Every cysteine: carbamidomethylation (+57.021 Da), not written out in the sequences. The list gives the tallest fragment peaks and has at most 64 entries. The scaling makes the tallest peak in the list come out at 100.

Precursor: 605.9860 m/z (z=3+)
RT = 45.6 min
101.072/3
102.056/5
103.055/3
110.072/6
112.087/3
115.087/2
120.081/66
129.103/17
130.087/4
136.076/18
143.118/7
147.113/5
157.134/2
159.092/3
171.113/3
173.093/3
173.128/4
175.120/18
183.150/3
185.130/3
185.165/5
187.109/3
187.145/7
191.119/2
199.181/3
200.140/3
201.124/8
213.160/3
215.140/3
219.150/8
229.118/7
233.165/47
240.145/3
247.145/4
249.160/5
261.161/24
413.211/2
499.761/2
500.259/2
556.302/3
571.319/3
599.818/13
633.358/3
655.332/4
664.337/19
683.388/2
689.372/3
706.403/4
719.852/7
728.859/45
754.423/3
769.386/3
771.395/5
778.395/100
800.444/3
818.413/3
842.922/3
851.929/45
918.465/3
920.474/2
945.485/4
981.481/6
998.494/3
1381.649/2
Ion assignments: 778.395 -> y(12)(2+); 120.081 -> imm F; 233.165 -> a(2); 851.929 -> y(13)(2+); 728.859 -> y(11)(2+); 261.161 -> b(2); 664.337 -> y(10)(2+); 136.076 -> imm Y; 175.120 -> y(1); 599.818 -> y(9)(2+); 219.150 -> int. FV-28; 201.124 -> int. SI; 229.118 -> int. VE; 719.852 -> y(11)-18(2+); 102.056 -> imm E; 706.403 -> y(5); 173.128 -> int. SI-28; 247.145 -> int. FV; 655.332 -> y(10)-18(2+); 112.087 -> imm R-17; 769.386 -> y(12)-18(2+); 689.372 -> y(5)-17; 556.302 -> y(8)(2+); 818.413 -> y(6)-17; 842.922 -> y(13)-18(2+); 500.259 -> y(7)(2+) isotope; 499.761 -> y(7)(2+)
Match: IFVEESIYEEFVRR (99%)
Modified residues: none | Formula: C84H126N20O25 | Monoisotopic mass: 1814.9203 Da | Precursor mass error: +8.7 ppm | Matched intensity: 77% | Neutral mass: 1814.936 Da | Residues the ladder does not order: Y8-E9, E10-R13

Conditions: The sample comes from Homo sapiens. Experimental condition: material: macrophage secretome; strain: primary macrophages; method: LC-MS/MS, Q Exactive. Digestion was done with trypsin. Ions fragmented via HCD.